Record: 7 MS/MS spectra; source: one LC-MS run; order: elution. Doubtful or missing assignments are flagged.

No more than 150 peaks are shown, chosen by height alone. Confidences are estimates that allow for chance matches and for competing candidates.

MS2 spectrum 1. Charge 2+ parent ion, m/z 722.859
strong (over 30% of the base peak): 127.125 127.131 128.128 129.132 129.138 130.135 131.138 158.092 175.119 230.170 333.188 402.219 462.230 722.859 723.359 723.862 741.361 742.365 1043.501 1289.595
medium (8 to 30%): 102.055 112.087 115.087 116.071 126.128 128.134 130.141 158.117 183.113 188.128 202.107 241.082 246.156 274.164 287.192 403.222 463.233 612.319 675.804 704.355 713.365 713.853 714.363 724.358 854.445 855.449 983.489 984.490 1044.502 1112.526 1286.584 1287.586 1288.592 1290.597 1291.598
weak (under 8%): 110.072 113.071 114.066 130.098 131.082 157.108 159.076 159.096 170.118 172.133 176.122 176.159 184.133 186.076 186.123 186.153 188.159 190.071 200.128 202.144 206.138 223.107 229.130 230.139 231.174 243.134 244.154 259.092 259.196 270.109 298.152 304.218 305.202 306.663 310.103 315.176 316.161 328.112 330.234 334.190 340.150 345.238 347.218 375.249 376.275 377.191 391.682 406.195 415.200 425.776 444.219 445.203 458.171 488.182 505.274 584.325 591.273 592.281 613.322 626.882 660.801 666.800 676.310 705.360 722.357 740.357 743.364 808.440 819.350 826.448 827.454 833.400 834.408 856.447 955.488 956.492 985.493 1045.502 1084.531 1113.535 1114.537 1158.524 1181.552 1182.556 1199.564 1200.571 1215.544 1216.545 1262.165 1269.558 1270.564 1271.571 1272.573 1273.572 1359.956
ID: no reliable match

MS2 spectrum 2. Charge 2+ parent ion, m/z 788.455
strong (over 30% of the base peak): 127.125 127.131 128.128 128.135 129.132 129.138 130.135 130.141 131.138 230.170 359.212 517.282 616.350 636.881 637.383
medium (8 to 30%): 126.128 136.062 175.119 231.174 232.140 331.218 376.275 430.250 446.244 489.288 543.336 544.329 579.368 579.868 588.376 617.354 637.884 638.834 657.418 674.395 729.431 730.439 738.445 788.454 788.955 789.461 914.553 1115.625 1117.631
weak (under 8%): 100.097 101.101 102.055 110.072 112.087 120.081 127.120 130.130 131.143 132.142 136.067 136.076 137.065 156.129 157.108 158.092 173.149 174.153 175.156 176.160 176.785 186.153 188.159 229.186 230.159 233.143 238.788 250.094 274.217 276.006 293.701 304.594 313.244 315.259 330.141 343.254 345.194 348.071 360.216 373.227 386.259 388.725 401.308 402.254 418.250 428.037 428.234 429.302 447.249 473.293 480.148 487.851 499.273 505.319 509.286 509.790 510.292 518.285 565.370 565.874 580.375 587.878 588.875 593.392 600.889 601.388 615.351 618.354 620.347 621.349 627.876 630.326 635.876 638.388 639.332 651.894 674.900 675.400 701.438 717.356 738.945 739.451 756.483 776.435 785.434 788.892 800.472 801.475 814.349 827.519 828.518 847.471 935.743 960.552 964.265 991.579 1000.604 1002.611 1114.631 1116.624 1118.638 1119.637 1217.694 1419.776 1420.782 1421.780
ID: [+229.1629]-ESAVIAK[+100.0160]DGK[+229.1629]
Confidence: 85%
Also possible: something else - 15%
Bond coverage: 7 of 9
From protein: Myosin-binding protein C, slow-type (Mybpc1, A0A571BEN1)
Peak assignments: 376.275 (y1), 776.435 (y4), 847.471 (y5), 960.552 (y6), 1217.694 (y9), 359.212 (b1), 446.244 (b2), 517.282 (b3), 616.350 (b4), 729.431 (b5), 800.472 (b6), 428.234 (b2-H2O), 499.273 (b3-H2O), 331.218 (a1), 418.250 (a2), 489.288 (a3), 701.438 (a5), 788.454 (p²⁺), 102.055 (immonium E), 230.170 (cleaved tag), 126.128 (reporter ion), 127.120 (reporter ion), 127.125 (reporter ion), 127.131 (reporter ion), 128.128 (reporter ion), 128.135 (reporter ion), 129.132 (reporter ion), 129.138 (reporter ion), 130.130 (reporter ion), 130.135 (reporter ion), 130.141 (reporter ion), 131.138 (reporter ion), 131.143 (reporter ion), 132.142 (reporter ion M+1), 231.174 (cleaved tag M+1), 360.216 (b1 M+1), 447.249 (b2 M+1), 518.285 (b3 M+1), 617.354 (b4 M+1), 618.354 (b4 M+2), 730.439 (b5 M+1), 788.955 (p²⁺ M+1), 789.461 (p²⁺ M+2), 801.475 (b6 M+1)

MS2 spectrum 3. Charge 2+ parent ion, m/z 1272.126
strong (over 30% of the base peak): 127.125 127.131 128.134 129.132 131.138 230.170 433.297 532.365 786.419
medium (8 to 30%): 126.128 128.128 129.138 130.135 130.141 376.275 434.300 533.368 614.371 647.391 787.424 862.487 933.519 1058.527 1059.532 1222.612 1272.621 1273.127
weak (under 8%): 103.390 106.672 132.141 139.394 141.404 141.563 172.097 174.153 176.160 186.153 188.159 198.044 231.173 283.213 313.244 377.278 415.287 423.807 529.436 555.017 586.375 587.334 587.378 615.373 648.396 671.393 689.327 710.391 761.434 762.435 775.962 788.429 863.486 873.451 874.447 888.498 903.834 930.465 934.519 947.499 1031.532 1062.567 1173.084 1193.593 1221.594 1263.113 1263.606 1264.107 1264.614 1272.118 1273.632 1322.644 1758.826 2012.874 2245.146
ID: [+229.1629]-VGK[+100.0160]GDSGQYTC[+57.0215]QATNDVGK[+229.1629]
Confidence: 90%
Bond coverage: 15 of 18
From protein: Titin (Ttn, A2ASS6)
Peak assignments: 376.275 (y1), 433.297 (y2), 532.365 (y3), 647.391 (y4), 761.434 (y5), 862.487 (y6), 933.519 (y7), 614.371 (b3), 671.393 (b4), 786.419 (b5), 873.451 (b6), 930.465 (b7), 1058.527 (b8), 1221.594 (b9), 1322.644 (b10), 415.287 (y2-H2O), 586.375 (a3), 1193.593 (a9), 1263.113 (p-H2O²⁺), 1272.118 (p²⁺), 230.170 (cleaved tag), 126.128 (reporter ion), 127.125 (reporter ion), 127.131 (reporter ion), 128.128 (reporter ion), 128.134 (reporter ion), 129.132 (reporter ion), 129.138 (reporter ion), 130.135 (reporter ion), 130.141 (reporter ion), 131.138 (reporter ion), 132.141 (reporter ion M+1), 231.173 (cleaved tag M+1), 377.278 (y1 M+1), 434.300 (y2 M+1), 533.368 (y3 M+1), 587.378 (a3 M+1), 615.373 (b3 M+1), 648.396 (y4 M+1), 787.424 (b5 M+1), 788.429 (b5 M+2), 863.486 (y6 M+1), 874.447 (b6 M+1), 934.519 (y7 M+1), 1059.532 (b8 M+1), 1263.606 (p-H2O²⁺ M+1), 1264.107 (p-H2O²⁺ M+2), 1264.614 (p-H2O²⁺ M+3)

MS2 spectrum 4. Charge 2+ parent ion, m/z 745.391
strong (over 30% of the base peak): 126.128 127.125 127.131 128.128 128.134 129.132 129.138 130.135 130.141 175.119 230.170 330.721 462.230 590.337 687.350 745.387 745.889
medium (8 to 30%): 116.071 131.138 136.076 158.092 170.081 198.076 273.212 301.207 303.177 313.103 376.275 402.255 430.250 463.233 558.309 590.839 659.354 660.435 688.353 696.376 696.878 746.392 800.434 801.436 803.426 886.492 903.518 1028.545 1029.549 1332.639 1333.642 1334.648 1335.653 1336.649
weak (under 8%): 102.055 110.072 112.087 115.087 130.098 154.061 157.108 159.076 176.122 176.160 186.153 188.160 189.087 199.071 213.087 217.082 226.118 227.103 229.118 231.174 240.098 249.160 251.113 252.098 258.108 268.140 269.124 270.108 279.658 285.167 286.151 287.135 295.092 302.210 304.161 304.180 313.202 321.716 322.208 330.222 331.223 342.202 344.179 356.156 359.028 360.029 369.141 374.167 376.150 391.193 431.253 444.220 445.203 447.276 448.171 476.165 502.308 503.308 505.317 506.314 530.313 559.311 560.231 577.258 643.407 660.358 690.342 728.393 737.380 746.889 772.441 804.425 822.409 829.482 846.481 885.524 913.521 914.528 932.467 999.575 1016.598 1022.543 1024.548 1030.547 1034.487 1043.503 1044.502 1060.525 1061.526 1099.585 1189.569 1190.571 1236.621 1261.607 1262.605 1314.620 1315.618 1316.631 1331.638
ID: [+229.1629]-AEQELLDASER
Confidence: 99%
Bond coverage: 10 of 10
Peak assignments: 175.119 (y1), 304.161 (y2), 391.193 (y3), 462.230 (y4), 577.258 (y5), 690.342 (y6), 803.426 (y7), 932.467 (y8), 1060.525 (y9), 1189.569 (y10), 301.207 (b1), 430.250 (b2), 558.309 (b3), 687.350 (b4), 800.434 (b5), 913.521 (b6), 1028.545 (b7), 1099.585 (b8), 157.108 (y1-H2O), 158.092 (y1-NH3), 286.151 (y2-H2O), 287.135 (y2-NH3), 374.167 (y3-NH3), 444.220 (y4-H2O), 445.203 (y4-NH3), 560.231 (y5-NH3), 1043.503 (y9-NH3), 273.212 (a1), 402.255 (a2), 530.313 (a3), 659.354 (a4), 772.441 (a5), 885.524 (a6), 745.387 (p²⁺), 159.076 (int(AS)), 189.087 (int(SE-CO)), 199.071 (int(SE-H2O)), 217.082 (int(SE)), 229.118 (int(LD)), 240.098 (int(EQ-H2O)), 258.108 (int(EQ)), 342.202 (int(LLD)), 102.055 (immonium E), 112.087 (immonium R-NH3), 230.170 (cleaved tag), 126.128 (reporter ion), 127.125 (reporter ion), 127.131 (reporter ion), 128.128 (reporter ion), 128.134 (reporter ion), 129.132 (reporter ion), 129.138 (reporter ion), 130.135 (reporter ion), 130.141 (reporter ion), 131.138 (reporter ion), 176.122 (y1 M+1), 231.174 (cleaved tag M+1), 302.210 (b1 M+1), 431.253 (b2 M+1), 463.233 (y4 M+1), 559.311 (b3 M+1), 660.358 (a4 M+1), 688.353 (b4 M+1), 745.889 (p²⁺ M+1), 746.392 (p²⁺ M+2), 746.889 (p²⁺ M+3), 801.436 (b5 M+1), 804.425 (y7 M+1), 914.528 (b6 M+1), 1029.549 (b7 M+1), 1030.547 (b7 M+2), 1044.502 (y9-NH3 M+1), 1061.526 (y9 M+1), 1190.571 (y10 M+1)

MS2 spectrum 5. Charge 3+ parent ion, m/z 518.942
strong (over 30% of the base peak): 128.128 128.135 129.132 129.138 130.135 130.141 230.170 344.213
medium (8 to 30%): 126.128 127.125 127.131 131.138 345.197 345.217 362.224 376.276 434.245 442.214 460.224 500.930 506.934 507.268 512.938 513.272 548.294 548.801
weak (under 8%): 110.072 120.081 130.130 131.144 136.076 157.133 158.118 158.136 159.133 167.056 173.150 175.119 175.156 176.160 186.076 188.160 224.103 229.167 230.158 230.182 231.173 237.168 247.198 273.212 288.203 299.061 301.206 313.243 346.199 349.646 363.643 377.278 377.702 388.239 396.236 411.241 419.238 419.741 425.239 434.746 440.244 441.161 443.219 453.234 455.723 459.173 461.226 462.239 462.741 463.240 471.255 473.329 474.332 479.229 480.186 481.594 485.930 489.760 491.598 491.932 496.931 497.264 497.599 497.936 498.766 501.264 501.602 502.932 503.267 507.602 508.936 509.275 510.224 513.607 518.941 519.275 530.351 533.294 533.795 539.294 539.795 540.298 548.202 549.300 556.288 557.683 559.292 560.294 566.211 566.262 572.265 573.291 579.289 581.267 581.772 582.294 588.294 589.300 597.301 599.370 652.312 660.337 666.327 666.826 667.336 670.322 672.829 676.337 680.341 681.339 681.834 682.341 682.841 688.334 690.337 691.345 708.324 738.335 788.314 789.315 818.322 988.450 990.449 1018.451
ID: no reliable match

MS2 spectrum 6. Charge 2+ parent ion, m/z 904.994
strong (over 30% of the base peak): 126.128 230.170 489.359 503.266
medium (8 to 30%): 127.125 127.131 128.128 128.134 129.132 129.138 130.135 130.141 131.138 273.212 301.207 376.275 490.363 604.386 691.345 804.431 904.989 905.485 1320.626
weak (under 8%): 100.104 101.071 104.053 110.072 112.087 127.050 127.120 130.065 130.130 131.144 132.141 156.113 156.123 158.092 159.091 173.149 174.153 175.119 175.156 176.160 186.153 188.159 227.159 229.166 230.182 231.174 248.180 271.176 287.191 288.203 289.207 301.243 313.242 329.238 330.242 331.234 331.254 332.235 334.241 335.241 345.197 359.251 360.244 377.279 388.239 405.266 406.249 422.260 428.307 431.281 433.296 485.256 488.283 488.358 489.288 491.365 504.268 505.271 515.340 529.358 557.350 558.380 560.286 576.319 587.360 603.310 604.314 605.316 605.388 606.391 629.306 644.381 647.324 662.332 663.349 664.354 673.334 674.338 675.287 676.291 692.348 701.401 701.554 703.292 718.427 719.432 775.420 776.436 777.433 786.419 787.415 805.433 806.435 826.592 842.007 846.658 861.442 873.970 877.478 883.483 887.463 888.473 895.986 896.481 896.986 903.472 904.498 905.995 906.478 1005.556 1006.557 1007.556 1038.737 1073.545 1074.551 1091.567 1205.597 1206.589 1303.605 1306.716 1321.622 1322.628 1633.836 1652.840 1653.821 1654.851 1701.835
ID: [+229.1629]-ASDTSITWNN[+0.9840]LK[+229.1629]
Confidence: 99%
Bond coverage: 10 of 11
Peak assignments: 376.275 (y1), 489.359 (y2), 604.386 (y3), 718.427 (y4), 1005.556 (y6), 1306.716 (y9), 301.207 (b1), 388.239 (b2), 503.266 (b3), 604.314 (b4), 691.345 (b5), 804.431 (b6), 1205.597 (b9), 1320.626 (b10), 359.251 (y1-NH3), 587.360 (y3-NH3), 701.401 (y4-NH3), 485.256 (b3-H2O), 673.334 (b5-H2O), 786.419 (b6-H2O), 887.463 (b7-H2O), 1073.545 (b8-H2O), 1303.605 (b10-NH3), 273.212 (a1), 360.244 (a2), 576.319 (a4), 663.349 (a5), 776.436 (a6), 895.986 (p-H2O²⁺), 896.481 (p-NH3²⁺), 904.989 (p²⁺), 159.091 (immonium W), 230.170 (cleaved tag), 126.128 (reporter ion), 127.120 (reporter ion), 127.125 (reporter ion), 127.131 (reporter ion), 128.128 (reporter ion), 128.134 (reporter ion), 129.132 (reporter ion), 129.138 (reporter ion), 130.130 (reporter ion), 130.135 (reporter ion), 130.141 (reporter ion), 131.138 (reporter ion), 131.144 (reporter ion), 132.141 (reporter ion M+1), 231.174 (cleaved tag M+1), 377.279 (y1 M+1), 490.363 (y2 M+1), 491.365 (y2 M+2), 504.268 (b3 M+1), 505.271 (b3 M+2), 605.316 (b4 M+1), 605.388 (y3 M+1), 606.391 (y3 M+2), 664.354 (a5 M+1), 674.338 (b5-H2O M+1), 692.348 (b5 M+1), 719.432 (y4 M+1), 777.433 (a6 M+1), 787.415 (b6-H2O M+1), 805.433 (b6 M+1), 806.435 (b6 M+2), 888.473 (b7-H2O M+1), 896.986 (p-NH3²⁺ M+1), 905.485 (p²⁺ M+1), 1006.557 (y6 M+1), 1007.556 (y6 M+2), 1074.551 (b8-H2O M+1), 1321.622 (b10 M+1), 1322.628 (b10 M+2)

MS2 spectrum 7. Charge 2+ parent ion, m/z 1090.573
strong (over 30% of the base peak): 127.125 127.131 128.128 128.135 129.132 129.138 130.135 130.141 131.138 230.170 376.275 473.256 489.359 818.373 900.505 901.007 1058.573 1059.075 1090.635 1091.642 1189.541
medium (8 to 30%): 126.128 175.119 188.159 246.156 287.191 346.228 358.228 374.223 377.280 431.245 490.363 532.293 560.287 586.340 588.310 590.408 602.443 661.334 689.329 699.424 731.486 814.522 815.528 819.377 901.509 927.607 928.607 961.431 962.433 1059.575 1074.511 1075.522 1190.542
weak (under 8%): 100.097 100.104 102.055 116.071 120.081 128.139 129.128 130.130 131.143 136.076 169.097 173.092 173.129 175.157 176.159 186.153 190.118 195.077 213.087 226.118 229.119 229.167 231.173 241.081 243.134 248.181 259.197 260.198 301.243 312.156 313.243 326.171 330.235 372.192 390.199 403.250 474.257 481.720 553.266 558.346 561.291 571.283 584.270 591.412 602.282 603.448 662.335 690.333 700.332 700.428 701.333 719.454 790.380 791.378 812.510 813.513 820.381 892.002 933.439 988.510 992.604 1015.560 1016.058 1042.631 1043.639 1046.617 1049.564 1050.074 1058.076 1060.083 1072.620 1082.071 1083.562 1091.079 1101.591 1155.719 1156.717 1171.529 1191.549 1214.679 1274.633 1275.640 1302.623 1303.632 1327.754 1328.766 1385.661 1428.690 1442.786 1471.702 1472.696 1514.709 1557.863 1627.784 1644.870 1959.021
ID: [+229.1629]-GSGEEEE[+14.0157]IDIM[+15.9949]ELLK[+229.1629]
Confidence: 90%
Bond coverage: 14 of 14
From protein: Titin (Ttn, A2ASS6)
Peak assignments: 376.275 (y1), 489.359 (y2), 602.443 (y3), 731.486 (y4), 287.191 (b1), 374.223 (b2), 431.245 (b3), 560.287 (b4), 689.329 (b5), 818.373 (b6), 961.431 (b7), 1074.511 (b8), 1189.541 (b9), 1302.623 (b10), 814.522 (y5-CH4SO), 927.607 (y6-CH4SO), 1042.631 (y7-CH4SO), 1155.719 (y8-CH4SO), 1171.529 (b9-H2O), 1385.661 (b11-CH4SO), 1514.709 (b12-CH4SO), 1627.784 (b13-CH4SO), 259.197 (a1), 346.228 (a2), 403.250 (a3), 532.293 (a4), 661.334 (a5), 790.380 (a6), 933.439 (a7), 1274.633 (a10), 1058.573 (p-CH4SO²⁺), 102.055 (immonium E), 230.170 (cleaved tag), 126.128 (reporter ion), 127.125 (reporter ion), 127.131 (reporter ion), 128.128 (reporter ion), 128.135 (reporter ion), 128.139 (reporter ion), 129.128 (reporter ion), 129.132 (reporter ion), 129.138 (reporter ion), 130.130 (reporter ion), 130.135 (reporter ion), 130.141 (reporter ion), 131.138 (reporter ion), 131.143 (reporter ion), 231.173 (cleaved tag M+1), 260.198 (a1 M+1), 377.280 (y1 M+1), 490.363 (y2 M+1), 561.291 (b4 M+1), 603.448 (y3 M+1), 662.335 (a5 M+1), 690.333 (b5 M+1), 791.378 (a6 M+1), 815.528 (y5-CH4SO M+1), 819.377 (b6 M+1), 820.381 (b6 M+2), 928.607 (y6-CH4SO M+1), 962.433 (b7 M+1), 1043.639 (y7-CH4SO M+1), 1059.075 (p-CH4SO²⁺ M+1), 1059.575 (p-CH4SO²⁺ M+2), 1060.083 (p-CH4SO²⁺ M+3), 1075.522 (b8 M+1), 1156.717 (y8-CH4SO M+1), 1190.542 (b9 M+1), 1191.549 (b9 M+2), 1275.640 (a10 M+1), 1303.632 (b10 M+1)

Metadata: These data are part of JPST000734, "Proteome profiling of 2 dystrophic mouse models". Biological source: Mus musculus. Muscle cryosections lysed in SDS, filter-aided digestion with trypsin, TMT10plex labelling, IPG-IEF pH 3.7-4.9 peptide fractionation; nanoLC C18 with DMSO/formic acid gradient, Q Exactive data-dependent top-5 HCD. Digestion of the proteins employed trypsin. Tandem mass spectra were obtained on Q Exactive by means of HCD fragmentation.